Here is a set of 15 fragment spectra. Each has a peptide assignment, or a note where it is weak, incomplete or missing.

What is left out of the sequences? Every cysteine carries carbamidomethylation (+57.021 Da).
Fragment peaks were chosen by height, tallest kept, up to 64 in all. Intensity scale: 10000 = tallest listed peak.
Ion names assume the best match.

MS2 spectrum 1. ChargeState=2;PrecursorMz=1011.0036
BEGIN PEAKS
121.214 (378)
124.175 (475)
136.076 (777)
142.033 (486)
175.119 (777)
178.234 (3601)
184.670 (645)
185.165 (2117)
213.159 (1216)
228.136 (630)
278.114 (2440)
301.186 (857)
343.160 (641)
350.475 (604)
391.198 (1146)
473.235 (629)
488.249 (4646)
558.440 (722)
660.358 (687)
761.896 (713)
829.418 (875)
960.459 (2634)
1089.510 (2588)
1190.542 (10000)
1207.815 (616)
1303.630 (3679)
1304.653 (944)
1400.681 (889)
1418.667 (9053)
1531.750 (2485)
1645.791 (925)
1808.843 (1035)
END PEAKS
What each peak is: 175.119 (y(1)); 391.198 (y(3)); 488.249 (y(4)); 829.418 (y(7)); 960.459 (y(8)); 1089.510 (y(9)); 1190.542 (y(10)); 1303.630 (y(11)); 1418.667 (y(12)); 1531.750 (y(13)); 1645.791 (y(14)); 1808.843 (y(15)); 213.159 (b(2)); 473.235 (b(4)-NH3); 185.165 (a(2)); 228.136 (int(NL)); 278.114 (int(YN)); 343.160 (int(NLD)); 136.076 (imm. Y)
First choice: VLYNLDITEMNNLPSER
Est. probability: 99%
Could also be: n/a

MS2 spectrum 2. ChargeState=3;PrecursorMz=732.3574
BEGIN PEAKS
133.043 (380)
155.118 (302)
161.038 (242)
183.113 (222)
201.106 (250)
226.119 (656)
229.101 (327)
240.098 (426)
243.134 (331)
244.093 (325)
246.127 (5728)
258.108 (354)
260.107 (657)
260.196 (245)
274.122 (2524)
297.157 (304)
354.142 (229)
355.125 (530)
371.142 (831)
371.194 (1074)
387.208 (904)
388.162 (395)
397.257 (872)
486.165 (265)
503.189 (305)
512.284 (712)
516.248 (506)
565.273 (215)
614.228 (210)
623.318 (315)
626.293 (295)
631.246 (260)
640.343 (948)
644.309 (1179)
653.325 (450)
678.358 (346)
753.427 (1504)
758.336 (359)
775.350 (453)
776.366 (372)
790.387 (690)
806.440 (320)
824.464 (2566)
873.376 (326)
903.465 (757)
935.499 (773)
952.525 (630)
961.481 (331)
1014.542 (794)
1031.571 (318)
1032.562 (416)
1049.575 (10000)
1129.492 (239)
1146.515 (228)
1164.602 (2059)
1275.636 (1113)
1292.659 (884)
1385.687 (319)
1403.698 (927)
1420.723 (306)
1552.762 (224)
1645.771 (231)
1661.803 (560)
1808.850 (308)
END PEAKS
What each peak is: 260.196 (y(2)); 397.257 (y(3)); 512.284 (y(4)); 640.343 (y(5)); 753.427 (y(6)); 824.464 (y(7)); 952.525 (y(8)); 1049.575 (y(9)); 1164.602 (y(10)); 1292.659 (y(11)); 1420.723 (y(12)); 1808.850 (y(15)); 961.481 (y(16)++); 274.122 (b(2)); 387.208 (b(3)); 516.248 (b(4)); 644.309 (b(5)); 775.350 (b(6)); 623.318 (y(5)-NH3); 935.499 (y(8)-NH3); 1031.571 (y(9)-H2O); 1275.636 (y(11)-NH3); 1403.698 (y(12)-NH3); 1661.803 (y(14)-H2O); 626.293 (b(5)-H2O); 133.043 (a(1)); 246.127 (a(2)); 226.119 (int(PQ)); 240.098 (int(EQ-H2O)); 243.134 (int(LE)); 244.093 (int(QD)); 258.108 (int(EQ)); 260.107 (int(QM)); 297.157 (int(PQA)); 371.194 (int(LEQ)); 503.189 (int(MQQD)); 653.325 (int(PQALQD))
First choice: CILEQMQQDPQALQDHLK
Est. probability: 99%
Could also be: n/a

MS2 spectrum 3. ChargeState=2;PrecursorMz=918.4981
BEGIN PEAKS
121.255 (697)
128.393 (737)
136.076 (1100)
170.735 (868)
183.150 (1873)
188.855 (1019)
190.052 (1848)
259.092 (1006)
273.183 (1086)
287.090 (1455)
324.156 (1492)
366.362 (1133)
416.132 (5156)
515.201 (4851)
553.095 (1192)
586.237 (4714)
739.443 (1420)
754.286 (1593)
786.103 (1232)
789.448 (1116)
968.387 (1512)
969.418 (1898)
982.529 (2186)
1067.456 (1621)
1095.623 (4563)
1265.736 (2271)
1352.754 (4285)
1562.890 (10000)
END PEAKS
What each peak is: 739.443 (y(7)); 1095.623 (y(10)); 1265.736 (y(12)); 1352.754 (y(13)); 1562.890 (y(15)); 982.529 (b(10))
First choice: DGTPLSGLIQDHVISGVK
Est. probability: 90%
Could also be: n/a

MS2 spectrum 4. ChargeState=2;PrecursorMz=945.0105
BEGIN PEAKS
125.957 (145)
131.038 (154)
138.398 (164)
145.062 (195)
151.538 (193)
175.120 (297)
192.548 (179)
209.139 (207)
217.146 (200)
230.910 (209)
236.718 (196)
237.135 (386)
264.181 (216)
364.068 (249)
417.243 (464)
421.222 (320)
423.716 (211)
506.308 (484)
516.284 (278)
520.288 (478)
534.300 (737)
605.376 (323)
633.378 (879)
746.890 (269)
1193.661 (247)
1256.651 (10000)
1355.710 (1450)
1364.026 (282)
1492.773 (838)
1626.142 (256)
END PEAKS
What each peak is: 175.120 (y(1)); 417.243 (y(3)); 1256.651 (y(11)); 1355.710 (y(12)); 1492.773 (y(13)); 746.890 (y(13)++); 534.300 (b(5)); 633.378 (b(6)); 516.284 (b(5)-H2O); 506.308 (a(5)); 605.376 (a(6)); 209.139 (int(VH-CO)); 237.135 (int(VH)); 421.222 (int(PSVH)); 520.288 (int(PSVHV))
First choice: LPSVHVPNALSLEDLER
Est. probability: 90%
Could also be: n/a

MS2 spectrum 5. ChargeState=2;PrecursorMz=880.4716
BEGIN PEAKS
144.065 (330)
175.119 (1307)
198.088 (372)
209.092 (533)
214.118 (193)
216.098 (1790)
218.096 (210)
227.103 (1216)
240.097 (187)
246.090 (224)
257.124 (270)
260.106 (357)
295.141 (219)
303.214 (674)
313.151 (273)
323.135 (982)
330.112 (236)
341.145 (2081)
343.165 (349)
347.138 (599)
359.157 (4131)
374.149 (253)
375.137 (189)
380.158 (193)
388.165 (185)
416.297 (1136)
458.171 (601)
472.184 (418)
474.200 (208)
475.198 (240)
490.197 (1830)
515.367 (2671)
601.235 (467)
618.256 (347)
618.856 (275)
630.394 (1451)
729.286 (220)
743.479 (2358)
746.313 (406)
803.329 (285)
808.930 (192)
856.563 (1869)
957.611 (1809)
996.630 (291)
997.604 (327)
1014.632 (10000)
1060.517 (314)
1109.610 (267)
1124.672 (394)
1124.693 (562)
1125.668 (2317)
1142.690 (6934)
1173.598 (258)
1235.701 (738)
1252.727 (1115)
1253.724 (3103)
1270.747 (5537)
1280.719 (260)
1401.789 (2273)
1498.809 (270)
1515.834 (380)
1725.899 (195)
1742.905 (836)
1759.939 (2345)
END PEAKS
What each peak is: 175.119 (y(1)); 303.214 (y(2)); 416.297 (y(3)); 515.367 (y(4)); 630.394 (y(5)); 743.479 (y(6)); 856.563 (y(7)); 957.611 (y(8)); 1014.632 (y(9)); 1142.690 (y(10)); 1270.747 (y(11)); 1401.789 (y(12)); 1515.834 (y(13)); 144.065 (b(1)); 359.157 (b(3)); 490.197 (b(4)); 618.256 (b(5)); 746.313 (b(6)); 803.329 (b(7)); 996.630 (y(9)-H2O); 997.604 (y(9)-NH3); 1124.672 (y(10)-H2O); 1125.668 (y(10)-NH3); 1253.724 (y(11)-NH3); 1498.809 (y(13)-NH3); 227.103 (b(2)-H2O); 341.145 (b(3)-H2O); 472.184 (b(4)-H2O); 601.235 (b(5)-NH3); 729.286 (b(6)-NH3); 1759.939 (precursor); 198.088 (int(TN-H2O)); 216.098 (int(TN)); 218.096 (int(NM-CO)); 246.090 (int(NM)); 257.124 (int(QQ)); 260.106 (int(MQ)); 347.138 (int(TNM)); 374.149 (int(NMQ)); 388.165 (int(MQQ)); 475.198 (int(TNMQ))
First choice: [Acetyl]-TTNMQQGTILDVLKR
Est. probability: 99%
Could also be: n/a

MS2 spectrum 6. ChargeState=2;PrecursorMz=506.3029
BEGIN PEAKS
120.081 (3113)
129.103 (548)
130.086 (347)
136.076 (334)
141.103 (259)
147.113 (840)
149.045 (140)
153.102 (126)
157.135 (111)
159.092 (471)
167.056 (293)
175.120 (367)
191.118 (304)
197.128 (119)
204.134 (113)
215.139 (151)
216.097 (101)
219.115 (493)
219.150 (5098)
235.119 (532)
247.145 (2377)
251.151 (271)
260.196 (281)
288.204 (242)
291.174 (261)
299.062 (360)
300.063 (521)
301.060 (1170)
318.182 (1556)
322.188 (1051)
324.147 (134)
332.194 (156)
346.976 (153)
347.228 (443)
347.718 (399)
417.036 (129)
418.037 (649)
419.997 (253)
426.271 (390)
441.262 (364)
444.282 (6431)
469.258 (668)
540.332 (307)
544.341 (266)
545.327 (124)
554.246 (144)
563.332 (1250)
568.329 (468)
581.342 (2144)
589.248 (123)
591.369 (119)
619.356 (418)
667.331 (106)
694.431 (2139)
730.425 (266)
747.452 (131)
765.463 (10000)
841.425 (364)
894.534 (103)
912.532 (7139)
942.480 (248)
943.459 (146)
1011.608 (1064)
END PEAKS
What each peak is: 147.113 (y(1)); 260.196 (y(2)); 347.228 (y(3)); 444.282 (y(4)); 581.342 (y(5)); 291.174 (y(5)++); 694.431 (y(6)); 347.718 (y(6)++); 765.463 (y(7)); 912.532 (y(8)); 247.145 (b(2)); 318.182 (b(3)); 568.329 (b(5)); 129.103 (y(1)-H2O); 130.086 (y(1)-NH3); 426.271 (y(4)-H2O); 563.332 (y(5)-H2O); 747.452 (y(7)-H2O); 219.150 (a(2)); 540.332 (a(5)); 191.118 (int(FA-CO)); 219.115 (int(FA)); 235.119 (int(HP)); 251.151 (int(LH)); 322.188 (int(ALH)); 469.258 (int(FALH)); 120.081 (imm. F)
First choice: VFALHPSLK
Est. probability: 99%
Could also be: n/a

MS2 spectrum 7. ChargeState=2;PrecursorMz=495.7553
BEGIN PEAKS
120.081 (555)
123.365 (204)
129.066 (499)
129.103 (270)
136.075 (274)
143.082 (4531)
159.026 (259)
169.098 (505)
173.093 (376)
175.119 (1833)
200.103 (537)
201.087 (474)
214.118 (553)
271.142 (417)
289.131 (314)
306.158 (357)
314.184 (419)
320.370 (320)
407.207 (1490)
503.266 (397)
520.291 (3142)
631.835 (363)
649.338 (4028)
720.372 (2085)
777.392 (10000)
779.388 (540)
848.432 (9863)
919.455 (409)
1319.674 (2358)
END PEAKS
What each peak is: 175.119 (y(1)); 306.158 (y(2)); 407.207 (y(3)); 520.291 (y(4)); 649.338 (y(5)); 720.372 (y(6)); 777.392 (y(7)); 848.432 (y(8)); 143.082 (b(2)); 214.118 (b(3)); 271.142 (b(4)); 289.131 (y(2)-NH3); 503.266 (y(4)-NH3); 129.066 (int(AG)); 173.093 (int(AE-CO)); 200.103 (int(AAG)); 201.087 (int(AE))
First choice: AAAGAELTMR
Est. probability: 99%
Could also be: n/a

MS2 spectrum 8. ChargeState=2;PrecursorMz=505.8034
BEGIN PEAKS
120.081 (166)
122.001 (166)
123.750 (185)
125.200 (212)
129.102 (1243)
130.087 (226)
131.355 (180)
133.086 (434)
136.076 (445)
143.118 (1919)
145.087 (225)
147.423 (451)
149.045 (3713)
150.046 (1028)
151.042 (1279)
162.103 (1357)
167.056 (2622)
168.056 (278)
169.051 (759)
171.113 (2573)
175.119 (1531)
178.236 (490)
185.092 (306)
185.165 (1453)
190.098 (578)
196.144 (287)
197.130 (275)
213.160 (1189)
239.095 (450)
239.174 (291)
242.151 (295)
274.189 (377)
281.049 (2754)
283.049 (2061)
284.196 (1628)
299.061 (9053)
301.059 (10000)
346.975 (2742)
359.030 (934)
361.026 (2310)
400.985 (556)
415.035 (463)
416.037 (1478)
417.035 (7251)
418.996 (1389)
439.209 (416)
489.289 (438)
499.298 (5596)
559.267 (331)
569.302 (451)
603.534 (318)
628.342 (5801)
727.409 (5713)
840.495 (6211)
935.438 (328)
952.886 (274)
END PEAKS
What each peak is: 175.119 (y(1)); 274.189 (y(2)); 499.298 (y(4)); 628.342 (y(5)); 727.409 (y(6)); 840.495 (y(7)); 171.113 (b(2)); 284.196 (b(3)); 143.118 (a(2))
First choice: AVLVEPQVR
Est. probability: 99%
Could also be: n/a

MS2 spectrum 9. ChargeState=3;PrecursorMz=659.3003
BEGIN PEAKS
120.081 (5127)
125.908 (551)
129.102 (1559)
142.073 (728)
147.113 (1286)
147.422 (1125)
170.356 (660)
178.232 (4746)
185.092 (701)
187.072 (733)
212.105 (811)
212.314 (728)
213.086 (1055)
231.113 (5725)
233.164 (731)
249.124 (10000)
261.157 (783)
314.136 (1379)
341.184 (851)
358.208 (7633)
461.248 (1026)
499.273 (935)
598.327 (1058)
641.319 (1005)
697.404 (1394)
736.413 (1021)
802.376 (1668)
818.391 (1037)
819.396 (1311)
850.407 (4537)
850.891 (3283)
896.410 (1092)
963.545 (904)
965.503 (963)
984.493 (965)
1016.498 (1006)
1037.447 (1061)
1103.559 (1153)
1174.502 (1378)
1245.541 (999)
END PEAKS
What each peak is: 147.113 (y(1)); 261.157 (y(2)); 358.208 (y(3)); 1037.447 (y(10)); 1174.502 (y(11)); 850.407 (y(16)++); 129.102 (y(1)-H2O); 341.184 (y(3)-NH3); 818.391 (y(16)-CH4SO++); 249.124 (a(2)); 185.092 (int(PD-CO)); 187.072 (int(AD)); 212.105 (int(PN)); 213.086 (int(PD)); 314.136 (int(PDT)); 120.081 (imm. F)
First choice: EFPDTLVHSMAM[Oxidation]GADPNK
Est. probability: 60%
Could also be: EFPDTLVHSM[Oxidation]AMGADPNK 30%

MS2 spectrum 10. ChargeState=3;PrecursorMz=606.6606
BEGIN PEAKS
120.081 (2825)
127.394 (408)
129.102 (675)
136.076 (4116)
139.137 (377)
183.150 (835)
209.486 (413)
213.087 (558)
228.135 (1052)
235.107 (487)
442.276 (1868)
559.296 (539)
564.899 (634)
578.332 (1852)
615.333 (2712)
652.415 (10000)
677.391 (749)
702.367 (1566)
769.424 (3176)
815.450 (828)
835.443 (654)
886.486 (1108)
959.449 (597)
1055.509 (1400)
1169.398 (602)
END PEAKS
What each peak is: 615.333 (y(5)); 702.367 (y(6)); 815.450 (y(7)); 886.486 (y(8)); 228.135 (b(2)); 769.424 (b(7)); 129.102 (y(1)-H2O); 235.107 (int(SF)); 120.081 (imm. F); 136.076 (imm. Y)
First choice: VQLPPSFYALSPEEIK
Est. probability: 90%
Could also be: n/a

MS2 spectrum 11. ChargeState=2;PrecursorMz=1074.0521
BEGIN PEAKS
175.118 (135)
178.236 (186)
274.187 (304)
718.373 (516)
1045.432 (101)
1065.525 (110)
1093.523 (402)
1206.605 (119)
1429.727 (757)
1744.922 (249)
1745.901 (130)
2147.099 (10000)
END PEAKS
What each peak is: 175.118 (y(1)); 274.187 (y(2)); 718.373 (y(6)); 1093.523 (y(9)); 1206.605 (y(10)); 1429.727 (b(13)); 1065.525 (precursor-NH3++); 2147.099 (precursor)
First choice: ALSEVVGERLPYDSLDEVR
Est. probability: 90%
Could also be: n/a

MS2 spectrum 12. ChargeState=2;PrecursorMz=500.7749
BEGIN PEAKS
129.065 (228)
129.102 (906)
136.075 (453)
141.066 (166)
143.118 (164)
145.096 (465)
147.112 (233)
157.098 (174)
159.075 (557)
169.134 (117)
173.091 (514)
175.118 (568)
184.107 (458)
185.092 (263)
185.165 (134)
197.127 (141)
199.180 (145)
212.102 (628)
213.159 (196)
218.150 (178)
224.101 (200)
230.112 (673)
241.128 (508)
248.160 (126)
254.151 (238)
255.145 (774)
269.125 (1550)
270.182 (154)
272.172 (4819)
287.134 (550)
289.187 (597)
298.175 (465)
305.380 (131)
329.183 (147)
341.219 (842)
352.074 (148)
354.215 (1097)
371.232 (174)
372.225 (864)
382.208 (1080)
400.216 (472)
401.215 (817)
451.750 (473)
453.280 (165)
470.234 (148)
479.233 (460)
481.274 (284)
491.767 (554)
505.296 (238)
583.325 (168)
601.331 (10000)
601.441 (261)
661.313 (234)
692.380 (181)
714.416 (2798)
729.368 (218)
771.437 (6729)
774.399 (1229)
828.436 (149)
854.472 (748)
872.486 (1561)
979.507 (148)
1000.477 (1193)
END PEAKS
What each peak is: 175.118 (y(1)); 272.172 (y(2)); 401.215 (y(3)); 601.331 (y(5)); 714.416 (y(6)); 771.437 (y(7)); 872.486 (y(8)); 129.065 (b(2)); 230.112 (b(3)); 287.134 (b(4)); 400.216 (b(5)); 729.368 (b(8)); 255.145 (y(2)-NH3); 583.325 (y(5)-H2O); 854.472 (y(8)-H2O); 212.102 (b(3)-H2O); 269.125 (b(4)-H2O); 382.208 (b(5)-H2O); 481.274 (b(6)-H2O); 372.225 (a(5)); 491.767 (precursor-H2O++); 141.066 (int(TG-H2O)); 145.096 (int(AT-CO)); 159.075 (int(TG)); 173.091 (int(AT)); 185.165 (int(LV-CO)); 213.159 (int(LV)); 270.182 (int(GLV)); 371.232 (int(TGLV))
First choice: GATGLVTEPR
Est. probability: 99%
Could also be: n/a

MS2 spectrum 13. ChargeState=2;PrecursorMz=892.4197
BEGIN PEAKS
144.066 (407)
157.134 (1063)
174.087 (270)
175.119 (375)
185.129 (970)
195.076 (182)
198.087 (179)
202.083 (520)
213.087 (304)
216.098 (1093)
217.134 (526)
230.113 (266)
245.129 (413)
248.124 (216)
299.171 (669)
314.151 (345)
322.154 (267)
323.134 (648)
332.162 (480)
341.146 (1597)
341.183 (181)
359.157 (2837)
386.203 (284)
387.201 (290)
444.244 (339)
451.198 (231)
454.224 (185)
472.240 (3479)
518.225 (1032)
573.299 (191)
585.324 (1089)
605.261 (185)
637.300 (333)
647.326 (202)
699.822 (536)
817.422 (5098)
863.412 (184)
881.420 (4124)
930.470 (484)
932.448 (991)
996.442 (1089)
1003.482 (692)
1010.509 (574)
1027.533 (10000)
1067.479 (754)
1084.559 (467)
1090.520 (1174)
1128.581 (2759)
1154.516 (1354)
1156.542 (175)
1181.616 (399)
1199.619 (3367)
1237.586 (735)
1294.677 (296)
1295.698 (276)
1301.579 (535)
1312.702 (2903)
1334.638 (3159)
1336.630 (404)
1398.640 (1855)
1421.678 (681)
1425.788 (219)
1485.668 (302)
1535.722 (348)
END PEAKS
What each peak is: 175.119 (y(1)); 322.154 (y(2)); 451.198 (y(3)); 637.300 (y(5)); 881.420 (y(7)); 996.442 (y(8)); 1067.479 (y(9)); 1154.516 (y(10)); 1301.579 (y(11)); 1398.640 (y(12)); 699.822 (y(12)++); 1485.668 (y(13)); 185.129 (b(2)); 299.171 (b(3)); 386.203 (b(4)); 387.201 (y(3)-CH4SO); 573.299 (y(5)-CH4SO); 817.422 (y(7)-CH4SO); 863.412 (y(7)-H2O); 932.448 (y(8)-CH4SO); 1003.482 (y(9)-CH4SO); 1090.520 (y(10)-CH4SO); 1237.586 (y(11)-CH4SO); 1334.638 (y(12)-CH4SO); 1421.678 (y(13)-CH4SO); 1535.722 (y(14)-CH4SO); 157.134 (a(2)); 314.151 (int(SPF-H2O)); 332.162 (int(SPF)); 518.225 (int(PFSAD))
First choice: AINSPFSADPFSVEM[Oxidation]R
Est. probability: 99%
Could also be: n/a

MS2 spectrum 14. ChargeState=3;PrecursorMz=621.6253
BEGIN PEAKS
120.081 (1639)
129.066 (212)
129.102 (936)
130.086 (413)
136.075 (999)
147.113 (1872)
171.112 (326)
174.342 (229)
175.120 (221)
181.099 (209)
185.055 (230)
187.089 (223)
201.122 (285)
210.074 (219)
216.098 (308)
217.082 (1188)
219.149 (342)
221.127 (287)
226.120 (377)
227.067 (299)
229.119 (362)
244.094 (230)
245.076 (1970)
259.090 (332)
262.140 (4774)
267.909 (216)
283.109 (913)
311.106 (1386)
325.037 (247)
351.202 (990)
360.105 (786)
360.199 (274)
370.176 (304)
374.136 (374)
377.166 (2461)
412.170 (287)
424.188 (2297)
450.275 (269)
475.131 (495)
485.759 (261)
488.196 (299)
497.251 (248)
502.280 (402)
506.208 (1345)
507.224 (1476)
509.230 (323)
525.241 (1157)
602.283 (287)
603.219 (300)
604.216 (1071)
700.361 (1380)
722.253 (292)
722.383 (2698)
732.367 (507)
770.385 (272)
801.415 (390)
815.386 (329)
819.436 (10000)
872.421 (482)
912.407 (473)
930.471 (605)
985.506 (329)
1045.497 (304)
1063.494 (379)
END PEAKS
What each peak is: 147.113 (y(1)); 351.202 (y(3)); 450.275 (y(4)); 722.383 (y(7)); 819.436 (y(8)); 1063.494 (y(10)); 311.106 (b(2)); 424.188 (b(3)); 525.241 (b(4)); 129.102 (y(1)-H2O); 130.086 (y(1)-NH3); 801.415 (y(8)-H2O); 930.471 (y(9)-H2O); 1045.497 (y(10)-H2O); 507.224 (b(4)-H2O); 283.109 (a(2)); 216.098 (int(QD-CO)); 217.082 (int(DE-CO)); 227.067 (int(DE-H2O)); 244.094 (int(QD)); 245.076 (int(DE)); 120.081 (imm. F); 136.075 (imm. Y)
First choice: M[Oxidation]YITFQDEPTGNVGFK
Est. probability: 99%
Could also be: n/a

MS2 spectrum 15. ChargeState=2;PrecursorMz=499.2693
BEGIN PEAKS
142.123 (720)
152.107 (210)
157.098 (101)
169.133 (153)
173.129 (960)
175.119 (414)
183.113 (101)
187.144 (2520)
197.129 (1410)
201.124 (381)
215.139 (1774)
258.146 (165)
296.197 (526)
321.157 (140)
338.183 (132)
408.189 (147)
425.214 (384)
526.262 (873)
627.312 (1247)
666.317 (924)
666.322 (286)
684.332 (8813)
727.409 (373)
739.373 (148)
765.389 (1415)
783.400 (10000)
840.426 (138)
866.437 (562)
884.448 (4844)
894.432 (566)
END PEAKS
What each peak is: 175.119 (y(1)); 338.183 (y(2)); 425.214 (y(3)); 526.262 (y(4)); 627.312 (y(5)); 684.332 (y(6)); 783.400 (y(7)); 884.448 (y(8)); 215.139 (b(2)); 321.157 (y(2)-NH3); 408.189 (y(3)-NH3); 666.322 (y(6)-H2O); 765.389 (y(7)-H2O); 866.437 (y(8)-H2O); 197.129 (b(2)-H2O); 296.197 (b(3)-H2O); 187.144 (a(2)); 157.098 (int(VG)); 173.129 (int(TV-CO)); 183.113 (int(TV-H2O)); 201.124 (int(TV)); 258.146 (int(TVG))
First choice: ITVGTTSYR
Est. probability: 99%
Could also be: n/a

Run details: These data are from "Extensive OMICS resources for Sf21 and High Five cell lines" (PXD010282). Species listed for the study: Spodoptera frugiperda and Trichoplusia ni. The proteins were cleaved with trypsin. Note that fragments of known charge are reported as if singly charged.